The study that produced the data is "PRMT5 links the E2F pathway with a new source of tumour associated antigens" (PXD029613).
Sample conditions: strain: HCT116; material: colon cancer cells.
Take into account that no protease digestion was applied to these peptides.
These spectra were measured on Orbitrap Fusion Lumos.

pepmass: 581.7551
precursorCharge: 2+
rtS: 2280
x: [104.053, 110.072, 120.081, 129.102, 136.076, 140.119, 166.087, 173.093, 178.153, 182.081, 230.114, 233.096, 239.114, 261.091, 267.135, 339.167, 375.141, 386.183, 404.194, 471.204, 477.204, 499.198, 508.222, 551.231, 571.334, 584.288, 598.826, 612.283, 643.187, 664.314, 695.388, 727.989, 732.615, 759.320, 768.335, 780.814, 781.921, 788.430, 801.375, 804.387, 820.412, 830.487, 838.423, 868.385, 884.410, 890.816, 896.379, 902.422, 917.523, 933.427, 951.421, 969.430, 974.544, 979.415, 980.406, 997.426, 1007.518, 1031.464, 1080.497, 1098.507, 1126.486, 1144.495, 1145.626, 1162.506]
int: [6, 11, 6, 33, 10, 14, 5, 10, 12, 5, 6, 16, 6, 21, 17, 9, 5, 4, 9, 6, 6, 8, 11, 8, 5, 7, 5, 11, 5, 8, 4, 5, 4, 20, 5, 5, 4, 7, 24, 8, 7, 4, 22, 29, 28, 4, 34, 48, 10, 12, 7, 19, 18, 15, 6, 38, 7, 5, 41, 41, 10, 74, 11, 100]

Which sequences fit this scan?
- METHIM(ox)HTF: 0.99

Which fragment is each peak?
104.053 -> Imm-M; 110.072 -> Imm-H; 120.081 -> Imm-F; 166.087 -> y1; 233.096 -> a2; 261.091 -> b2; 267.135 -> y2; 386.183 -> y3-H2O; 404.194 -> y3; 471.204 -> a4; 499.198 -> b4; 551.231 -> y4; 584.288 -> a5; 612.283 -> b5; 664.314 -> y5; 759.320 -> b6; 801.375 -> y6; 838.423 -> y7-CH4SO; 868.385 -> a7; 884.410 -> y7-H2O; 896.379 -> b7; 902.422 -> y7; 933.427 -> b8-CH4SO; 969.430 -> a8; 979.415 -> b8-H2O; 997.426 -> b8; 1031.464 -> y8; 1162.506 -> precursor

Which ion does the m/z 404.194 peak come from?
The signal at m/z 404.194 corresponds to y3, namely the last 3 residues (HTF), charge 1+.

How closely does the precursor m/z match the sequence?
Since the calculated m/z is 581.7546, the error works out to +0.8 ppm.